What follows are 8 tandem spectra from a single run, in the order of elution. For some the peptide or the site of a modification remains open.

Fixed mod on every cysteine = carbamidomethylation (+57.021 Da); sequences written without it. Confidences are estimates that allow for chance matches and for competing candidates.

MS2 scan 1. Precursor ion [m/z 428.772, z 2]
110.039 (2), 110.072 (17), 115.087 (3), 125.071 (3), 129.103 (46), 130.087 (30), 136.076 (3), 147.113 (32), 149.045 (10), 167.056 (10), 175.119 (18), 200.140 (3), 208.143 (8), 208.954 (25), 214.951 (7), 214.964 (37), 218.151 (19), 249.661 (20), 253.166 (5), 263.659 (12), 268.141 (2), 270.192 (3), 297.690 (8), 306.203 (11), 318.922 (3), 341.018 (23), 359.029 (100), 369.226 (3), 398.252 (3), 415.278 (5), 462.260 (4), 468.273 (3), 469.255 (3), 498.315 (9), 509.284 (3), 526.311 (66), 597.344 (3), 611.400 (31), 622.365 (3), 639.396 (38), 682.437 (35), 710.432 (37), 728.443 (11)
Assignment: IRQQLAK 0.95
Formula: C37H69N13O10 | Theoretical neutral mass: 855.5290 Da | Cleavages seen: 5 of 6
Annotated peaks:
129.10,y1-H2O
130.09,y1-NH3
147.11,y1
200.14,y2-H2O
218.15,y2
253.17,b2-NH3
263.66,b4++
270.19,b2
398.25,b3
498.32,a4
509.28,b4-NH3
526.31,b4
611.40,a5
622.37,b5-NH3
639.40,b5
682.44,a6
710.43,b6

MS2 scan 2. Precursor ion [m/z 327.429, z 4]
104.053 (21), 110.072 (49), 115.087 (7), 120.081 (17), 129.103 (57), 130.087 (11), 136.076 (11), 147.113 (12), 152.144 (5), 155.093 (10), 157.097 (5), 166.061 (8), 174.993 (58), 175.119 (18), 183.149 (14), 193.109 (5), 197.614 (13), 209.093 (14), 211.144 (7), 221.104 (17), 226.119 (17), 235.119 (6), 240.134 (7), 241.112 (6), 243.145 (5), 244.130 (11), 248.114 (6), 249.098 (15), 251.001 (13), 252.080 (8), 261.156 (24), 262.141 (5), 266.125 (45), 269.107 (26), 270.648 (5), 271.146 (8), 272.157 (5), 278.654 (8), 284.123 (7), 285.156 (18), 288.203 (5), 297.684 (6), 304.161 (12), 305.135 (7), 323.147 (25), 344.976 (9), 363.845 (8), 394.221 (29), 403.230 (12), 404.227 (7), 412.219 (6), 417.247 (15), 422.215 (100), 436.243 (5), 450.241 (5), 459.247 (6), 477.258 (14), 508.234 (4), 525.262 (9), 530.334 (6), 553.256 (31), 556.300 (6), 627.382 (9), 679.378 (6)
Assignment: MHPGEKPLGVNK 0.99
Formula: C57H95N17O16S | Theoretical neutral mass: 1305.6863 Da | Cleavages seen: 6 of 11 | Species: Homo sapiens
Annotated peaks:
104.05,imm M
110.07,imm H
129.10,y1-H2O
130.09,y1-NH3
147.11,y1
241.11,a2
243.15,y2-H2O
244.13,y2-NH3
261.16,y2
269.11,b2
284.12,PGE internal
412.22,PGEK internal
417.25,y4
530.33,y5
627.38,y6

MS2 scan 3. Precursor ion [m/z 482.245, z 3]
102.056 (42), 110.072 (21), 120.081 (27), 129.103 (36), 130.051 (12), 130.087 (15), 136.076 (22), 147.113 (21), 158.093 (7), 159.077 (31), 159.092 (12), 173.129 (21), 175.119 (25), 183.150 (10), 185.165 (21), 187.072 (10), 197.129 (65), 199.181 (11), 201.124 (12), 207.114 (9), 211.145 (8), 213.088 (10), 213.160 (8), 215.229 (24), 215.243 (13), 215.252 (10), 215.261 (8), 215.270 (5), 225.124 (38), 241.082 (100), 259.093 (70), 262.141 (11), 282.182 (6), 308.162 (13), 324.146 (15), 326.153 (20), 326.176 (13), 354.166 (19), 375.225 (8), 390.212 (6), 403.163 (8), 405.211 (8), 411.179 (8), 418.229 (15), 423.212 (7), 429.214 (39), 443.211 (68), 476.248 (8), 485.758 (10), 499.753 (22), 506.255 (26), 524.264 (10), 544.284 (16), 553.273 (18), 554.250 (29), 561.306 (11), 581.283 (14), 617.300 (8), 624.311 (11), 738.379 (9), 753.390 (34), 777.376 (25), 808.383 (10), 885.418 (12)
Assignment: HWSLISSQTTER 0.90
Formula: C62H97N19O21 | Theoretical neutral mass: 1443.7106 Da | Cleavages seen: 7 of 11 | Species: Homo sapiens
Annotated peaks:
102.06,imm E
110.07,imm H
158.09,y1-NH3
159.09,imm W
175.12,y1
324.15,b2
405.21,y3
411.18,b3
506.26,y4
524.26,b4
808.38,y7

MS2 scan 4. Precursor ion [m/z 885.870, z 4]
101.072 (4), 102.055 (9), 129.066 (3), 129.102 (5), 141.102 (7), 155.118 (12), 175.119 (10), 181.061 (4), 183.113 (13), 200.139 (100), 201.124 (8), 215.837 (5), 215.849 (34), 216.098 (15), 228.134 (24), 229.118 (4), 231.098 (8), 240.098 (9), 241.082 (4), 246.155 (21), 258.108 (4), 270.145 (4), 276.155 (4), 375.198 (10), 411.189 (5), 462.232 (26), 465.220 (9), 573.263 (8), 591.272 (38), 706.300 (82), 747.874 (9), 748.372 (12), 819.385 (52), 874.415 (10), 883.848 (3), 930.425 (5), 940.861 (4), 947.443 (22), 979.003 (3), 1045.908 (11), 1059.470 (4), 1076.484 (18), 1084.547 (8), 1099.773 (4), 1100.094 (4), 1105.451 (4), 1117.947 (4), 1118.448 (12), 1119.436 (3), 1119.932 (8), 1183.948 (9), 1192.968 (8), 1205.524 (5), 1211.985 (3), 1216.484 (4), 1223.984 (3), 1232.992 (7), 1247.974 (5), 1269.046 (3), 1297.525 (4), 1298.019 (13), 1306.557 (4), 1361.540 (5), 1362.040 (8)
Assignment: NIDDASQM[Oxidation]DLFHRDSDDDQTEEQLDESEAR 0.90
Formula: C140H214N42O64S | Theoretical neutral mass: 3539.4503 Da | Cleavages seen: 12 of 29 | Species: Homo sapiens
Annotated peaks:
101.07,imm Q
102.06,imm E
175.12,y1
200.14,a2
201.12,ID-CO internal
216.10,SQ internal
228.13,b2
229.12,ID internal
231.10,TE internal
240.10,EQ-H2O internal
246.16,y2
258.11,EQ internal
375.20,y3
462.23,y4
465.22,y8-H2O++
573.26,y5-H2O
591.27,y5
706.30,y6
819.39,y7
930.43,y8-NH3
947.44,y8
1076.48,y9
1117.95,b19++
1205.52,y10
1223.98,b21-H2O++
1232.99,b21++
1297.53,b22++
1298.02,b22++ 13C
1361.54,b23++
1362.04,b23++ 13C

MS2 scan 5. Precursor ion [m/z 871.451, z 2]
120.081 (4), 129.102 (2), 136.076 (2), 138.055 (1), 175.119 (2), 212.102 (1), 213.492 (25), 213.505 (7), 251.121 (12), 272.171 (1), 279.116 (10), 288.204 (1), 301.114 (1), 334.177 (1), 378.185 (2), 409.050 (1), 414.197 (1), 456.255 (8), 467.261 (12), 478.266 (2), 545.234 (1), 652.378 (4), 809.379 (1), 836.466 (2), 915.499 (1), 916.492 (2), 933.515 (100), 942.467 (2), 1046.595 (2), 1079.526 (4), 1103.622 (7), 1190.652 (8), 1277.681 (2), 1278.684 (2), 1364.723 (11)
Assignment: MFVSSSGLPPSPVPSPR 0.99
Formula: C78H124N20O23S | Theoretical neutral mass: 1740.8869 Da | Cleavages seen: 12 of 16 | Species: Homo sapiens
Annotated peaks:
120.08,imm F
175.12,y1
251.12,a2
272.17,y2
279.12,b2
334.18,FVS internal
378.19,b3
456.26,y4
467.26,y9++
478.27,PPSPV internal
652.38,y6
809.38,b8
836.47,y8
915.50,y9-H2O
916.49,y9-NH3
933.52,y9
1046.60,y10
1103.62,y11
1190.65,y12
1277.68,y13
1278.68,y13 13C
1364.72,y14

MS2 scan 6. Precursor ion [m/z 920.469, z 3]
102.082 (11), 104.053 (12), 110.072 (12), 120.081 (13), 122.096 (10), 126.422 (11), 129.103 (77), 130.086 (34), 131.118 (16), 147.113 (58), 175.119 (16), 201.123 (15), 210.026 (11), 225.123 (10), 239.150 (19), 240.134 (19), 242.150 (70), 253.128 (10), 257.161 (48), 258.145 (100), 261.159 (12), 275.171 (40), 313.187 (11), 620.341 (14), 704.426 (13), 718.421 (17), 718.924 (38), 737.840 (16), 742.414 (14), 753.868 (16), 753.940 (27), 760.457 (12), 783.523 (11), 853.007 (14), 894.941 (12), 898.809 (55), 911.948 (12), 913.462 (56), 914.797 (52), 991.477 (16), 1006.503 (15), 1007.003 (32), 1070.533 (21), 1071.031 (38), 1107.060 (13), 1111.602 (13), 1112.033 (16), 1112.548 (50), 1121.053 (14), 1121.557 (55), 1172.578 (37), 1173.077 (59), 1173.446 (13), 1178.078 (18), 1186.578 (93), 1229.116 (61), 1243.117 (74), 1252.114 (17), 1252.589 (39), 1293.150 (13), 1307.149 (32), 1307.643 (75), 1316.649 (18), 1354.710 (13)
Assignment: IQAQIDRFPIGDREGEWQTMIQK 0.90
Formula: C121H191N35O37S | Theoretical neutral mass: 2758.3861 Da | Cleavages seen: 10 of 22 | Species: Homo sapiens
Annotated peaks:
104.05,imm M
120.08,imm F
129.10,y1-H2O
130.09,y1-NH3
147.11,y1
225.12,b2-NH3
242.15,b2
257.16,y2-H2O
258.15,y2-NH3
275.17,y2
313.19,b3
620.34,y5
913.46,b16++
914.80,precursor-NH3+++
1006.50,b17++
1007.00,b17++ 13C
1070.53,b18++
1071.03,b18++ 13C
1112.55,b19-NH3++
1121.05,b19++
1186.58,b20++
1243.12,b21++
1307.15,b22++
1307.64,b22++ 13C
1354.71,b12

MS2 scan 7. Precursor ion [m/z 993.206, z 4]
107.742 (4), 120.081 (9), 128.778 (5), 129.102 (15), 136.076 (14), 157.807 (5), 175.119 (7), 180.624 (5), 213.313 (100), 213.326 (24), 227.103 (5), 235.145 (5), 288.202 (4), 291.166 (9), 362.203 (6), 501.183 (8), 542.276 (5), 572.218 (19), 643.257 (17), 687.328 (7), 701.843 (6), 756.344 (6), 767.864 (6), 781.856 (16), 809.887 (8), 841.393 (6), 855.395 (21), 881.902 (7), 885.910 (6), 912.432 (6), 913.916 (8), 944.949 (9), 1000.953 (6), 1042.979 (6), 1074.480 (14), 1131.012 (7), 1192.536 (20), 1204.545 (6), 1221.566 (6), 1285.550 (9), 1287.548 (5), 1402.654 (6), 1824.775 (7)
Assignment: YVHDDGRVSYPLCFIFSSPVGCKPEQQM[Oxidation]MYAGSK 0.50; alternatively YVHDDGRVSYPLCFIFSSPVGCKPEQQMM[Oxidation]YAGSK 0.40
The doubt is over which residue is modified.
Species: Homo sapiens
Annotated peaks, assuming the first:
120.08,imm F
129.10,y1-H2O
136.08,imm Y
235.15,a2
291.17,y3
362.20,y4
542.28,PVGCK internal
701.84,b12++
781.86,b13++
855.40,b14++
913.92,y16++
1000.95,y18++
1074.48,y19++
1131.01,y20++
1192.54,b10
1204.55,y21++
1285.55,y11
1402.65,b12

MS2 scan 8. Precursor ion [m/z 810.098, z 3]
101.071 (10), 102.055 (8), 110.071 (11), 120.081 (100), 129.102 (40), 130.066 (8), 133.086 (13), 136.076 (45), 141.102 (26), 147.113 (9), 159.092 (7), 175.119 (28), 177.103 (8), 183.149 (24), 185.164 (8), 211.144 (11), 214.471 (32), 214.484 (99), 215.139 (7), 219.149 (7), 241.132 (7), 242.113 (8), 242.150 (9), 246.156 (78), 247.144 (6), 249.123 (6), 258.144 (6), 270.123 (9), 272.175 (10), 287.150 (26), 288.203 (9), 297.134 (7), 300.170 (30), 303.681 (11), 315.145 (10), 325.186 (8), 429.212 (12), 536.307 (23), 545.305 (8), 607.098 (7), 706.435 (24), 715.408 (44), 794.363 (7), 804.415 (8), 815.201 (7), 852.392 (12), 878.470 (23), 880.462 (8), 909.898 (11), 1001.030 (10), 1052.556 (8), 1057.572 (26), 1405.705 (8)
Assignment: QWLLQTHWTLDKYGILADAR 0.90
Formula: C113H170N30O30 | Theoretical neutral mass: 2427.2699 Da | Cleavages seen: 8 of 19 | Species: Homo sapiens
Annotated peaks:
101.07,a1
110.07,imm H
136.08,imm Y
159.09,imm W
175.12,y1
246.16,y2
287.15,a2
297.13,b2-H2O
315.15,b2
545.31,y5
715.41,y7
804.42,precursor-NH3+++
878.47,y8
880.46,y15++
1001.03,y17++
1057.57,y18++

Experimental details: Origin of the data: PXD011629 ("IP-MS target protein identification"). Recorded for this sample: material: SDS-PAGE gel band of immunoprecipitate; treatment: immunoprecipitation with monoclonal antibody; extract: antibody pull-down, in-gel digest. Protease used: trypsin. Fragmentation method: HCD.